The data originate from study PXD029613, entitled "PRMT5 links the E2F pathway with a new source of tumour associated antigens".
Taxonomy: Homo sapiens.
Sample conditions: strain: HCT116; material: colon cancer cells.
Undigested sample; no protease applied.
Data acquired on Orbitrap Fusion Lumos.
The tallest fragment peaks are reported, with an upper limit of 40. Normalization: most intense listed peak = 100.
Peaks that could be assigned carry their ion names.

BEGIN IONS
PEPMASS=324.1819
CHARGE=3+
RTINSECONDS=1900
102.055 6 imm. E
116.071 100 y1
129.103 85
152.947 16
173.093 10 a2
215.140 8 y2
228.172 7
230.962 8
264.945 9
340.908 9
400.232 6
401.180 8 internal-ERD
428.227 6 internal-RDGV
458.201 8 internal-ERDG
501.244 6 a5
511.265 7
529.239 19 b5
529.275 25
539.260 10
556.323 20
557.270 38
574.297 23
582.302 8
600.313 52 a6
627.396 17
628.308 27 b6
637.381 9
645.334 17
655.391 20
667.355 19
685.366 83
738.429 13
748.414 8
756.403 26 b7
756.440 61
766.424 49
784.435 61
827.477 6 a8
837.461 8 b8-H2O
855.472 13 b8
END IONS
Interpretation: AERDGVKVP - fairly high
Molecular formula: C41H71N13O14
Theoretical neutral mass: 969.5243 Da
Intensity explained: 33%
Cleavages seen: 4 of 8
From protein: Ubiquitin-conjugating enzyme E2 R1 (CDC34, P49427)
Protein positions: 176-184
Residues the ladder does not order: A1-G5